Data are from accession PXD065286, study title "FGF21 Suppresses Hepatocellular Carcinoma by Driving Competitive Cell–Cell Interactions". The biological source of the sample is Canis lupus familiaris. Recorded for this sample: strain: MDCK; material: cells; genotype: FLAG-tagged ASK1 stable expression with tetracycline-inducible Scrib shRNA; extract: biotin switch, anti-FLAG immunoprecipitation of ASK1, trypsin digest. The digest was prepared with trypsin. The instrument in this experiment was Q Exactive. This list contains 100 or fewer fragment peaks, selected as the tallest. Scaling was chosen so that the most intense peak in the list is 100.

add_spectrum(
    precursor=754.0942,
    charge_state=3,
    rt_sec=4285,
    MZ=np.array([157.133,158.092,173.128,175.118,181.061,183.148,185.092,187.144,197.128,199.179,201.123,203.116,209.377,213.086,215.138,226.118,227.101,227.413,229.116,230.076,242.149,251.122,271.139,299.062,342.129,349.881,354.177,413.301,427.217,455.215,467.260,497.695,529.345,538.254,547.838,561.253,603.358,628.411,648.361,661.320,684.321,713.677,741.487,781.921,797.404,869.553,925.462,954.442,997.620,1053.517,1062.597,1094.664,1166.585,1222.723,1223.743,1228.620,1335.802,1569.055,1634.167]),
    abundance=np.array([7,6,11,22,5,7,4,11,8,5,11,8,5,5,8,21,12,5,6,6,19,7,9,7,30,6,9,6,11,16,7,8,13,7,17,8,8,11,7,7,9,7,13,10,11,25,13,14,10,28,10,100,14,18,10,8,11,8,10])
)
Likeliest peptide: LQPEDITQIQPQQLVLQLR
How sure: 0.99
Modified residues: none
Calculated monoisotopic mass: 2259.2587 Da
Error: +0.9 ppm
Bonds covered: 11 of 18
Protein match: Integrin beta (ITGB1, A0A8C0N387)
Stretches of unproven order: L1-Q2, P3-T7, L16-L18
Assignments: 1094.664 y9, 342.129 internal-PED, 869.553 y7, 175.118 y1, 226.118 internal-QP, 242.149 b2, 1222.723 y10, 547.838 y9++, 455.215 internal-PEDI, 1166.585 b10, 741.487 y6, 925.462 b8, 529.345 y4, 227.101 internal-PE, 201.123 internal-DI-CO, 1335.802 y11, 797.404 b7, 628.411 y5, 187.144 internal-IT-CO, 997.620 y8, 684.321 internal-PEDITQ, 354.177 internal-QPQ, 603.358 y10-NH3++, 215.138 internal-IT, 197.128 internal-IT-H2O, 467.260 internal-QIQP, 229.116 internal-DI, 158.092 y1-NH3